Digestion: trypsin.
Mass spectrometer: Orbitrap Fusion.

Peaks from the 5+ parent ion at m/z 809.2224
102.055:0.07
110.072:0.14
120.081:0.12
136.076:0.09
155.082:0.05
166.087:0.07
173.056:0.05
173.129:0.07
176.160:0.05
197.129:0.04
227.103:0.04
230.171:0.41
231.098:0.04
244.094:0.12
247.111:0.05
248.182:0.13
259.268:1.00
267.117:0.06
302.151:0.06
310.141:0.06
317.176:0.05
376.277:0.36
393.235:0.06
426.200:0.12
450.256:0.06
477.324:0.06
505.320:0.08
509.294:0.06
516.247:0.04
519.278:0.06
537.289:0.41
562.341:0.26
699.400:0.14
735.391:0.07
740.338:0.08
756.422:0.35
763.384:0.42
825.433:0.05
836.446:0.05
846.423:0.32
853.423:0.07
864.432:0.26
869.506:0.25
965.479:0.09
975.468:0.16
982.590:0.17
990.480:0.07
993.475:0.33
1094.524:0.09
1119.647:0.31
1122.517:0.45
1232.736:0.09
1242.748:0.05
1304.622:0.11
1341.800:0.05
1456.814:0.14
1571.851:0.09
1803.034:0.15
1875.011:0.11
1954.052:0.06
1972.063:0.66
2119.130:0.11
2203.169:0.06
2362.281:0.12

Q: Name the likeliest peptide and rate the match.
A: [+229.1629]-YGSPETEEISLNGAVM[+15.9949]FPGFVDSHLHLIGHGEK[+229.1629] - highly likely

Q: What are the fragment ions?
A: 376.277 -> y1, 505.320 -> y2, 562.341 -> y3, 699.400 -> y4, 756.422 -> y5, 869.506 -> y6, 982.590 -> y7, 1119.647 -> y8, 1232.736 -> y9, 1456.814 -> y11, 1571.851 -> y12, 1875.011 -> y15, 1972.063 -> y16, 2119.130 -> y17, 393.235 -> b1, 450.256 -> b2, 537.289 -> b3, 763.384 -> b5, 864.432 -> b6, 993.475 -> b7, 1122.517 -> b8, 1954.052 -> y16-H2O, 519.278 -> b3-H2O, 846.423 -> b6-H2O, 975.468 -> b7-H2O, 1304.622 -> b10-H2O, 509.294 -> a3, 735.391 -> a5, 965.479 -> a7, 1094.524 -> a8, 155.082 -> internal PG, 227.103 -> internal PE, 231.098 -> internal ET, 247.111 -> internal VM[+15.9949], 302.151 -> internal FPG, 516.247 -> internal PGFVD, 102.055 -> Imm-E, 110.072 -> Imm-H, 120.081 -> Imm-F, 136.076 -> Imm-Y, 230.171 -> tag ion

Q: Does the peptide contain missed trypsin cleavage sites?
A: No, none.

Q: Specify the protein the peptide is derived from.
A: Putative amidohydrolase YtcJ (ytcJ, O34355), residues 43 to 75.

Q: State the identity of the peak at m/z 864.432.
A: The identity of the m/z 864.432 peak is b6: the first 6 residues (YGSPET), charge 1+.

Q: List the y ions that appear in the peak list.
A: y1, y2, y3, y4, y5, y6, y7, y8, y9, y11, y12, y15, y16 and y17.